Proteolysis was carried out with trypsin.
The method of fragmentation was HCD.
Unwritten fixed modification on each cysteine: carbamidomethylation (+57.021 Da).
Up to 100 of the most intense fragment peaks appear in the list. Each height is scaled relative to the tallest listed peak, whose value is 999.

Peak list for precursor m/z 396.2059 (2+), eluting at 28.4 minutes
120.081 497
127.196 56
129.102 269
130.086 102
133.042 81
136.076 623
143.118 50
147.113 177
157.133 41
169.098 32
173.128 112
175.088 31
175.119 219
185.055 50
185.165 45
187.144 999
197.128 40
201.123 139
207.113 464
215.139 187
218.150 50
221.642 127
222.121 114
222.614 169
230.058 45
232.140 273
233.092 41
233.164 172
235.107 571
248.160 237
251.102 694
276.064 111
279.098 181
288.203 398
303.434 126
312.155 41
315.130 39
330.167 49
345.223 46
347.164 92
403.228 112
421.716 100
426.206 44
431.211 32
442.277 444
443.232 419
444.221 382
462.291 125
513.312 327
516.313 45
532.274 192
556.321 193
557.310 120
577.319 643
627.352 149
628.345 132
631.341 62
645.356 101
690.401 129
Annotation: 136.076 imm. Y, 175.119 y1, 207.113 a2, 222.614 y4(2+), 232.140 y2, 235.107 b2, 347.164 y3, 444.221 y4, 557.310 y5, 628.345 y6
Peptide call: YALPN[Deamidated]GR
How sure: 95%
Modifications: deamidation on N5
Elemental formula: C35H54N10O11
Theoretical neutral mass: 790.3974 Da
Mass error: -0.1 ppm
Bond coverage: 6 of 6
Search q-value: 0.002
Neutral mass: 790.397 Da
Order taken from the database: none